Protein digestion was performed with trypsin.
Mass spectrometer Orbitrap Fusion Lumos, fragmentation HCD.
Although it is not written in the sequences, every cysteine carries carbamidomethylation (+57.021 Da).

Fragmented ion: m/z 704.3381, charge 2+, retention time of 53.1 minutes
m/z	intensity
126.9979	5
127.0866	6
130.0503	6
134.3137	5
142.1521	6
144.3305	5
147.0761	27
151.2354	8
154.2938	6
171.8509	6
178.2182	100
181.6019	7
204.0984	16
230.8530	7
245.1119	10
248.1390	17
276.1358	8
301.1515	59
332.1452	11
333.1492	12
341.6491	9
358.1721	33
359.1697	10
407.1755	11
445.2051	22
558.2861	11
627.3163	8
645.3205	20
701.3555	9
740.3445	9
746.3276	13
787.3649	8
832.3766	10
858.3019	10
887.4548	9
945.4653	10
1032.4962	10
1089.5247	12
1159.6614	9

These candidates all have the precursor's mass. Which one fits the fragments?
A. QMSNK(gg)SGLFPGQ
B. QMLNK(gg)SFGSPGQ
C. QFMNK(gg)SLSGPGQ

Candidate C: QFMNK(gg)SLSGPGQ. Ion types: b and y; matched: 3 for A, 4 for B and 10 for C.

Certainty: firm
Ions assigned: 130.0503 = y1-NH3, 147.0761 = y1, 204.0984 = y2, 248.1390 = a2, 276.1358 = b2, 301.1515 = y3, 358.1721 = y4, 407.1755 = b3, 445.2051 = y5, 558.2861 = y6, 627.3163 = y7-H2O, 645.3205 = y7, 746.3276 = b5-NH3, 832.3766 = b6-H2O, 887.4548 = y8, 945.4653 = b7-H2O, 1032.4962 = b8-H2O, 1089.5247 = b9-H2O